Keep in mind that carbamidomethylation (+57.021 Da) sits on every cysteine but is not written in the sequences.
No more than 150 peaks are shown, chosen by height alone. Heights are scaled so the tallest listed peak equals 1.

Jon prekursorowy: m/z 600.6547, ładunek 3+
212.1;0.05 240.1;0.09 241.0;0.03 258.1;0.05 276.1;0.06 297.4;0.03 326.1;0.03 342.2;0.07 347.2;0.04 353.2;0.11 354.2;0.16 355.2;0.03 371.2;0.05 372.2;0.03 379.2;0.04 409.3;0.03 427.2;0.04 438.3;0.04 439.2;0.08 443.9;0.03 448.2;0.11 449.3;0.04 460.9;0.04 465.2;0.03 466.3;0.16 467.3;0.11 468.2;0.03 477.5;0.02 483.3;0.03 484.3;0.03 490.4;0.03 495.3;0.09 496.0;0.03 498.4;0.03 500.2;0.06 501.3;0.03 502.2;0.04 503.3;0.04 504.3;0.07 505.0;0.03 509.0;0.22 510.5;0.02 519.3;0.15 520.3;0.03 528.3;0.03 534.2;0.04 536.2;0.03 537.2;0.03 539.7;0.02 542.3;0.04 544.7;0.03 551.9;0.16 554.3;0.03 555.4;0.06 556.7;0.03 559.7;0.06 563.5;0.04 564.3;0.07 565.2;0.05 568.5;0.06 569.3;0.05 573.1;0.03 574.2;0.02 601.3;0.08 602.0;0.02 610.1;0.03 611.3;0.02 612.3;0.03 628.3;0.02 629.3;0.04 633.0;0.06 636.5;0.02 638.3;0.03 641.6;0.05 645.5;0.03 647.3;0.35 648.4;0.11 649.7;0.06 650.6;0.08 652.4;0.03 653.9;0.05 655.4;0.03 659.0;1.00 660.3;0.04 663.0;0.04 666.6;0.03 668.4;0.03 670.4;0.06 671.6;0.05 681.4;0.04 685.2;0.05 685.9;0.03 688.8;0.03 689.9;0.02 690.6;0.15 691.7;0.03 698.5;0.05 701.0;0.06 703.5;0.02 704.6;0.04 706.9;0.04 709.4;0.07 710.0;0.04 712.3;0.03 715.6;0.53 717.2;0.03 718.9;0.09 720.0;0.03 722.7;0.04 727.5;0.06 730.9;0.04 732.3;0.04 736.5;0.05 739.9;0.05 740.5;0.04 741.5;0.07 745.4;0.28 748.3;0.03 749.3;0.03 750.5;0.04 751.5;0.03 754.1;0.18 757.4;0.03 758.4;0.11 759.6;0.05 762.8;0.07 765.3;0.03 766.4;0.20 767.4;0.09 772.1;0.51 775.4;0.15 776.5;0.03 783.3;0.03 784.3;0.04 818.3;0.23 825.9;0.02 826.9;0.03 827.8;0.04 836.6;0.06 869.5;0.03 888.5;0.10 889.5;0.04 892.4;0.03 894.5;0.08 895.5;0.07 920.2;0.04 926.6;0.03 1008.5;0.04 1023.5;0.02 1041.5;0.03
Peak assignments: 240.1 is b2-H2O, 347.2 is y3, 353.2 is b3-H2O, 354.2 is b3-NH3, 355.2 is b3-NH3 isotope, 371.2 is b3, 448.2 is y4, 449.3 is y4 isotope, 466.3 is b4-H2O, 509.0 is y10++, 519.3 is y5, 520.3 is y5 isotope, 647.3 is y7, 648.4 is y7 isotope, 659.0 is y13++, 715.6 is y14++, 754.1 is b15-H2O++, 758.4 is y8-NH3, 759.6 is y8-NH3 isotope, 766.4 is b7-H2O, 772.1 is y15++, 775.4 is y8, 776.5 is y8 isotope, 784.3 is b7, 888.5 is y9, 889.5 is y9 isotope
First choice: QELLDGQKLQGAATAKE - confident
Formula: C76H130N22O28 | Calculated monoisotopic mass: 1798.9425 Da | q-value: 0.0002 | Organism: Schizosaccharomyces pombe | Residues whose order the peaks leave open: Q1-E2, D5-Q7, G11-A12, A15-E17

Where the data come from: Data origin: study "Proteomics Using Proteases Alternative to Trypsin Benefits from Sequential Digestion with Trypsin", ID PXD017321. Sample origin: Schizosaccharomyces pombe OY26. Conditions of this sample: strain: oy26; material: whole cell lysate; extract: in-gel digest with GluC. Peptides were generated by digestion with Glu-C. Which instrument and fragmentation? LTQ Orbitrap Elite and CID. Fragments were measured at unit resolution, so match them within 0.5 m/z.